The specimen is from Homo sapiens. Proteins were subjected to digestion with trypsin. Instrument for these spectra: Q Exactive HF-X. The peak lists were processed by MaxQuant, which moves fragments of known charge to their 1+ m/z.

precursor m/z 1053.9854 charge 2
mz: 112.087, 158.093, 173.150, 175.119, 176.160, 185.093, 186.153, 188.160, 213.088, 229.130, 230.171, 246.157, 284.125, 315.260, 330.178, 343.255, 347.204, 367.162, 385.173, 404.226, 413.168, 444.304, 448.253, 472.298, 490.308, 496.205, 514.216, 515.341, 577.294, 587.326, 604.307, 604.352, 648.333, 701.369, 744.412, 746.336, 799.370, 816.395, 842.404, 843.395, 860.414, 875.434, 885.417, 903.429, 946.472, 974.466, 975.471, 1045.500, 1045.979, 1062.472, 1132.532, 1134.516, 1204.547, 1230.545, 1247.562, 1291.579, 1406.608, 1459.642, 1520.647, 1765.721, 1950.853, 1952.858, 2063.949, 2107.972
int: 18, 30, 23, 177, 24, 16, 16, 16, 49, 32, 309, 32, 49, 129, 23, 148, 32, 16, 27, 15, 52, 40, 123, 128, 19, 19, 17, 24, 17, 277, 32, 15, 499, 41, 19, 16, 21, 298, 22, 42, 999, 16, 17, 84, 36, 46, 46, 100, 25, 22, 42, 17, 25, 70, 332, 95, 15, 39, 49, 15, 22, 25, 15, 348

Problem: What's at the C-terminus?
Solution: The residue is arginine (R).

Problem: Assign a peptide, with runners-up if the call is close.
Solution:
1. [TMT6plex]-LEDNDSAASDPDAETTAR	firm

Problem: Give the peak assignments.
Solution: R-NH3 immonium at 112.087 | y1-NH3 at 158.093 | y1 at 175.119 | int DP-CO at 185.093 | int DP at 213.088 | y2-NH3 at 229.130 | intact tag at 230.171 | y2 at 246.157 | int PDA at 284.125 | a1 at 315.260 | y3-NH3 at 330.178 | b1 at 343.255 | y3 at 347.204 | int PDAE at 413.168 | a2 at 444.304 | y4 at 448.253 | b2 at 472.298 | int PDAET at 514.216 | y5 at 577.294 | b3 at 587.326 | y6 at 648.333 | b4 at 701.369 | y7-NH3 at 746.336 | b5-NH3 at 799.370 | b5 at 816.395 | y8-H2O at 842.404 | y8-NH3 at 843.395 | y8 at 860.414 | a6 at 875.434 | b6-H2O at 885.417 | b6 at 903.429 | a7 at 946.472 | b7 at 974.466 | b7 isotope at 975.471 | b8 at 1045.500 | y10 at 1062.472 | b9 at 1132.532 | y12 at 1204.547 | b10-NH3 at 1230.545 | b10 at 1247.562 | y13 at 1291.579 | y14 at 1406.608 | b12 at 1459.642 | y15 at 1520.647

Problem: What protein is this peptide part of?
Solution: Centrosomal protein of 41 kDa (CEP41, Q9BYV8), residues 91 to 108.

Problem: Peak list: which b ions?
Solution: b1, b2, b3, b4, b5, b6, b7, b8, b9, b10 and b12.

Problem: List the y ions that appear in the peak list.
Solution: y1, y2, y3, y4, y5, y6, y8, y10, y12, y13, y14 and y15.